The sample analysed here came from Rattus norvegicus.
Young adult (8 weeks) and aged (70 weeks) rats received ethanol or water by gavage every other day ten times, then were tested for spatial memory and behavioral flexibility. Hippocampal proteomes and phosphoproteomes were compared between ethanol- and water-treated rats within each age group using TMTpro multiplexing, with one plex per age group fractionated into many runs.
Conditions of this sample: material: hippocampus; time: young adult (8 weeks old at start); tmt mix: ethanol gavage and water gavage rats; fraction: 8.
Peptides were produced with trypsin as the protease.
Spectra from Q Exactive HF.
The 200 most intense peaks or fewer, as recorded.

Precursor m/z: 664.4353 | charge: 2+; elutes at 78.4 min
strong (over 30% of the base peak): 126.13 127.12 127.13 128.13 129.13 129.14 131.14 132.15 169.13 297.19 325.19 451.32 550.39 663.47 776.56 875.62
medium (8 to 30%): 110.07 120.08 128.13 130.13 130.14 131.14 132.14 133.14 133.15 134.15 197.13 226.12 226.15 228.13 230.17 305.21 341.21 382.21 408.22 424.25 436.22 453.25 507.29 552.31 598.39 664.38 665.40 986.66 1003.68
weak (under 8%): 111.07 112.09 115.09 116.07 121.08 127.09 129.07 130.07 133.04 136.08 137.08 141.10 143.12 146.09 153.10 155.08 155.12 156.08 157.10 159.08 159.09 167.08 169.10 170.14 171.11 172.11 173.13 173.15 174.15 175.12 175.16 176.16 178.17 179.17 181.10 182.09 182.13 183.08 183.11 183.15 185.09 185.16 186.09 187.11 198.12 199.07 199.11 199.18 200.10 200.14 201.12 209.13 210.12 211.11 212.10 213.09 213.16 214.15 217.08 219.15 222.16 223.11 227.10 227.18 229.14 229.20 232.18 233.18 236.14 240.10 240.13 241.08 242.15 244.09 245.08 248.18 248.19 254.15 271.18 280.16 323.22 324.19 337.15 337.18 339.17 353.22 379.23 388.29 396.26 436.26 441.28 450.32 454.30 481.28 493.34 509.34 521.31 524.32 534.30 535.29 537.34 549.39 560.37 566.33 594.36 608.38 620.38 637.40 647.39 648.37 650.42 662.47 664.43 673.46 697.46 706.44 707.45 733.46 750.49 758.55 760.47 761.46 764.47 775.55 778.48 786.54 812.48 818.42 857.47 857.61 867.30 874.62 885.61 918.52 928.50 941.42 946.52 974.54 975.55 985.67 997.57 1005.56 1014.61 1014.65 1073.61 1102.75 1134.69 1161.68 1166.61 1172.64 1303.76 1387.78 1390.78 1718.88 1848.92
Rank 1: AGPVQVLIVK(tmtpro)
How sure: very high
Modified residues: a TMTpro tag on K10; Formula: C56[13C]7H111N13[15N]2O15; Calculated monoisotopic mass: 1326.8560 Da; Precursor error: +0.1 ppm; Measured neutral mass: 1326.856 Da; Residues whose order the peaks leave open: A1-P3
Explained peaks:
  126.13 reporter
  127.09 GP-CO internal
  127.12 reporter
  127.13 reporter
  128.13 reporter
  128.13 reporter
  129.13 reporter
  129.14 reporter
  130.13 reporter
  130.14 reporter
  131.14 reporter
  131.14 reporter
  132.14 reporter
  132.15 reporter
  133.14 reporter
  133.15 reporter
  134.15 reporter
  155.08 GP internal
  169.13 PV-CO internal
  170.14 PV-CO internal 13C
  185.16 VL-CO internal
  197.13 PV internal
  198.12 a3
  199.18 LI-CO internal
  200.14 VQ-CO internal
  213.16 VL internal
  226.12 b3
  227.18 LI internal
  228.13 VQ internal
  229.14 VQ internal 13C
  254.15 GPV internal
  297.19 a4
  305.21 whole tag
  325.19 b4
  382.21 GPVQ internal
  424.25 PVQV internal
  436.22 b5-NH3
  451.32 y1
  453.25 b5
  454.30 QVLI internal
  524.32 a6
  534.30 b6-H2O
  535.29 b6-NH3
  537.34 PVQVL internal
  550.39 y2
  552.31 b6
  647.39 b7-H2O
  648.37 b7-NH3
  650.42 PVQVLI internal
  750.49 a8
  758.55 y4-H2O
  760.47 b8-H2O
  761.46 b8-NH3
  776.56 y4
  778.48 b8
  875.62 y5
  986.66 y6-NH3
  1003.68 y6
  1102.75 y7